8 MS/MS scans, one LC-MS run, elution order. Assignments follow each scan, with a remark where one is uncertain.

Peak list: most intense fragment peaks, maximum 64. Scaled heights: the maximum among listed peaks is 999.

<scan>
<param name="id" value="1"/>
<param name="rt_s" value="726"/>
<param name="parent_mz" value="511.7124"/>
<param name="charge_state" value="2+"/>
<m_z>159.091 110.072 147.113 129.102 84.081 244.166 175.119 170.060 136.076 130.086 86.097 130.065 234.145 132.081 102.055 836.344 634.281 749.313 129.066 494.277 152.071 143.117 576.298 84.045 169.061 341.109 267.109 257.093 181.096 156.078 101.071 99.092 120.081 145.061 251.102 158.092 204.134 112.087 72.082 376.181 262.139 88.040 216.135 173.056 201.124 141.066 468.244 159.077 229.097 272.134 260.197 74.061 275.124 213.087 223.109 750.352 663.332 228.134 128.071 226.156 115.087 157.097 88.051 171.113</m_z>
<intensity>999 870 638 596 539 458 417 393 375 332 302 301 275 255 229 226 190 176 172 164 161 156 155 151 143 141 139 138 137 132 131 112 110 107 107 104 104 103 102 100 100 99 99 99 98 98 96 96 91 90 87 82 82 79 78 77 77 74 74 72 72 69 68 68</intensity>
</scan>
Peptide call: WSDGSNNDK - strong, 95%
Modifications: none
Elemental formula: C41H59N13O18
Share of listed intensity explained: 32%
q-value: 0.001
Source protein: Multifunctional procollagen lysine hydroxylase and glycosyltransferase (let-268, Q20679)
Measured neutral mass: 1021.410 Da
Fragment ions: {"Imm-K-NH3": 84.081, "Imm-D": 88.040, "y1-H2O": 129.102, "y1-NH3": 130.086, "y1": 147.113, "Imm-W": 159.091, "y2": 262.139, "y3": 376.181, "y6": 634.281, "y7": 749.313, "y8": 836.344}

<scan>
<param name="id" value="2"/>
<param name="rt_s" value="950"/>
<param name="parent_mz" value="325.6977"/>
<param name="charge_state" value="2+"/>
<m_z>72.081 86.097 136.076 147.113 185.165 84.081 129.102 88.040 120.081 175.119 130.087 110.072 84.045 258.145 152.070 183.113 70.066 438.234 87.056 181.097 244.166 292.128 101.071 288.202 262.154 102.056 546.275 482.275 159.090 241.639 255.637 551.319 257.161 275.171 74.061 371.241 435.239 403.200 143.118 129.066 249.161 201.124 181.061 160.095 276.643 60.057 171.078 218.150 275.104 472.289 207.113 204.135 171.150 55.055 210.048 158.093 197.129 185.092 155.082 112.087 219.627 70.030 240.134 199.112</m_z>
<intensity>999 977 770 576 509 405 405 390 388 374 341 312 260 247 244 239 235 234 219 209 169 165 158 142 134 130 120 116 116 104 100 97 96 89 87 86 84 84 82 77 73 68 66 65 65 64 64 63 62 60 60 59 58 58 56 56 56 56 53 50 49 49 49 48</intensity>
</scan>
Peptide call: unknown
Measured neutral mass: 649.381 Da

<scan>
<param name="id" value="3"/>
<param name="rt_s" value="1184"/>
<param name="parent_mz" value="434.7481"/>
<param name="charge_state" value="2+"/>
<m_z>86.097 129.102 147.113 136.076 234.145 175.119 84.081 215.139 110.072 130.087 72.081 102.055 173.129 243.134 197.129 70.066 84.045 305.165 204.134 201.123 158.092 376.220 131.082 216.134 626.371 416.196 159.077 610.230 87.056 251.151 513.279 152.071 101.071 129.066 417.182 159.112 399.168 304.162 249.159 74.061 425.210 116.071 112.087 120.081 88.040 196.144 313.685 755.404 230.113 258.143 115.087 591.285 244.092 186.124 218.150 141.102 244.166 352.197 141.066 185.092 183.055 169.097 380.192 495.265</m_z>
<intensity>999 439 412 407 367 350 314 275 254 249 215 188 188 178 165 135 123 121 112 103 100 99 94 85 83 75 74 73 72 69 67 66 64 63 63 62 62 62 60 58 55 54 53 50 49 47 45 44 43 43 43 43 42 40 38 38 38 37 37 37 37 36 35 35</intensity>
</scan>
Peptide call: LELHTQK - strong, 90%
Modifications: none
Elemental formula: C38H65N11O12
Share of listed intensity explained: 49%
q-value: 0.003
Source protein: Structural maintenance of chromosomes protein 3 (smc-3, B2FDA8)
Measured neutral mass: 867.482 Da
Fragment ions: {"Imm-T": 74.061, "Imm-E-H2O": 84.045, "Imm-K-NH3": 84.081, "Imm-L/I": 86.097, "Imm-Q": 101.071, "Imm-E": 102.055, "Imm-H": 110.072, "y1-H2O": 129.102, "y1-NH3": 130.087, "y1": 147.113, "a2": 215.139, "b2": 243.134, "y2-NH3": 258.143, "y5 2+": 313.685, "int(LHT)": 352.197, "y3": 376.220, "int(ELH)": 380.192, "y4-H2O": 495.265, "y4": 513.279, "y6": 755.404}

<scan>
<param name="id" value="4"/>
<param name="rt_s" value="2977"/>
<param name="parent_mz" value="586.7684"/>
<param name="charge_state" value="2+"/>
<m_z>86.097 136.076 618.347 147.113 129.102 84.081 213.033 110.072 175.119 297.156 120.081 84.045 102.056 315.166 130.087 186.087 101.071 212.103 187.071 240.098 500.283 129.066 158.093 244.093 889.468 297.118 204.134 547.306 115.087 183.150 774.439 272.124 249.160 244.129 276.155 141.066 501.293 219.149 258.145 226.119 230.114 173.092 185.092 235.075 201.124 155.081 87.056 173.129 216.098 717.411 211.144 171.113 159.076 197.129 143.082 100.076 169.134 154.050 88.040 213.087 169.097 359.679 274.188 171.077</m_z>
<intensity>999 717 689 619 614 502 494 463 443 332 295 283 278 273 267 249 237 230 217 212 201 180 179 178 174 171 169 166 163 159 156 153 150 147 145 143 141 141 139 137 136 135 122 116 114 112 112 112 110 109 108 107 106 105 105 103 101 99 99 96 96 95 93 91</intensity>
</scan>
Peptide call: unassigned
Measured neutral mass: 1171.522 Da

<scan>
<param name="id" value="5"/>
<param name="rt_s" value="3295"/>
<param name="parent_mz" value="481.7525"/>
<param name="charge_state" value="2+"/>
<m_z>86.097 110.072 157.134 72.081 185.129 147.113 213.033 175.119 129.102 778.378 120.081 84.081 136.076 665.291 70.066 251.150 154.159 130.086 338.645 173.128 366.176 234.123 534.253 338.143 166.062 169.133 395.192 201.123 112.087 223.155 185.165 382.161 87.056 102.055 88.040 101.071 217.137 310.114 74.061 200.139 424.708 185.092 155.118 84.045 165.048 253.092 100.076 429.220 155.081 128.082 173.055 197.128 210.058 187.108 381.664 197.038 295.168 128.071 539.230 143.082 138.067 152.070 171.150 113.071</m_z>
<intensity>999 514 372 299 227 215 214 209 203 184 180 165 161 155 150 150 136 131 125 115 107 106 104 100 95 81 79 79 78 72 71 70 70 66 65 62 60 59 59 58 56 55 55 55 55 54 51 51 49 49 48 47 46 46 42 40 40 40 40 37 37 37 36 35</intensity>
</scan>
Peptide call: AILMETER - moderate, 70%; else anything else - very weak, 30%
Measured neutral mass: 961.490 Da
Fragment ions: {"Imm-T": 74.061, "Imm-E-H2O": 84.045, "Imm-L/I": 86.097, "Imm-E": 102.055, "Imm-R-NH3": 112.087, "a2": 157.134, "y1": 175.119, "b2": 185.129, "y4": 534.253, "y5": 665.291, "y6": 778.378}

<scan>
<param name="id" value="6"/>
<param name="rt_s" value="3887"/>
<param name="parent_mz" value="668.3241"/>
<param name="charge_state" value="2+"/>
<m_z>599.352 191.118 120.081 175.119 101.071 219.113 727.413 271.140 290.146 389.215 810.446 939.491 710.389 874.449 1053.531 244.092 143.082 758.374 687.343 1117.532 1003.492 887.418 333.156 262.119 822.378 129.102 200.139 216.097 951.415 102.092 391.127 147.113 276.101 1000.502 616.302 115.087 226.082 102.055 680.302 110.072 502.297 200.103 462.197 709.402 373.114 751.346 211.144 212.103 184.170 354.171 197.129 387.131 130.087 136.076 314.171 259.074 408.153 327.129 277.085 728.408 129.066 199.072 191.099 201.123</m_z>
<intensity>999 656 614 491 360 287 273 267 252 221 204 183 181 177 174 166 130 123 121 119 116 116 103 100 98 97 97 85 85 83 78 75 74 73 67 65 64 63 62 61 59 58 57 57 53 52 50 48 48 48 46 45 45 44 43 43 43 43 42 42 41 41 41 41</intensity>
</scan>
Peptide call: no reliable match
Measured neutral mass: 1334.634 Da

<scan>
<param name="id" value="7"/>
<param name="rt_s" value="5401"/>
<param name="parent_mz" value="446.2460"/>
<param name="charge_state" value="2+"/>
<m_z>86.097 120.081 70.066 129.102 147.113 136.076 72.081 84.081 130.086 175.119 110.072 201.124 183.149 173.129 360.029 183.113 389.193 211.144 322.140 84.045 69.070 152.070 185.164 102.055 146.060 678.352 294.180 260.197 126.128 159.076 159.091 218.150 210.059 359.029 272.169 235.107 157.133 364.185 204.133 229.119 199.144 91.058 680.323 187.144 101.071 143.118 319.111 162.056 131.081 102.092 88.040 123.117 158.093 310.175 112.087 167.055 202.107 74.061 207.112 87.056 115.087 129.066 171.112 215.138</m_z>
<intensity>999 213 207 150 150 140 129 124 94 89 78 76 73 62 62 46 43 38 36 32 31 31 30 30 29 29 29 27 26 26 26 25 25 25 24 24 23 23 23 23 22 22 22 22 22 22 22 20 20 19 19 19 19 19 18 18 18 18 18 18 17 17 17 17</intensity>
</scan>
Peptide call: unknown
Measured neutral mass: 890.477 Da

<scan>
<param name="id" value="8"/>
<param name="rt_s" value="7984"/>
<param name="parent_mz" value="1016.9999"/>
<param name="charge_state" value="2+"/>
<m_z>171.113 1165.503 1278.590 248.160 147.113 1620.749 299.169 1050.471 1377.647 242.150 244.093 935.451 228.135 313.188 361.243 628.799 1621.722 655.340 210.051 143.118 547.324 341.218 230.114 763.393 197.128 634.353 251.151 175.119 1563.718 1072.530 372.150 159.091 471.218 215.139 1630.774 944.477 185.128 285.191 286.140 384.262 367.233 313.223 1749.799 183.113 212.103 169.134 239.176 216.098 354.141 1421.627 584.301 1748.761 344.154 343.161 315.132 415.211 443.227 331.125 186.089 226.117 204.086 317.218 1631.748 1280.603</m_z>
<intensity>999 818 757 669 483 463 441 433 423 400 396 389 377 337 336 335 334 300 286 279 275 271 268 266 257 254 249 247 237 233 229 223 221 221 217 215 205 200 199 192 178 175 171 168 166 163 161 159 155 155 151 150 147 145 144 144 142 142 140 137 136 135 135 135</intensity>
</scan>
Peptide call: not identified
Measured neutral mass: 2031.985 Da

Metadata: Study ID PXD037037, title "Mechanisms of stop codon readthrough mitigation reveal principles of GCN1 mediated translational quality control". Organisms in this study: Caenorhabditis elegans and Homo sapiens. Enzymatic digestion was performed using trypsin. Precursors were fragmented using HCD; instrument: Q Exactive HF.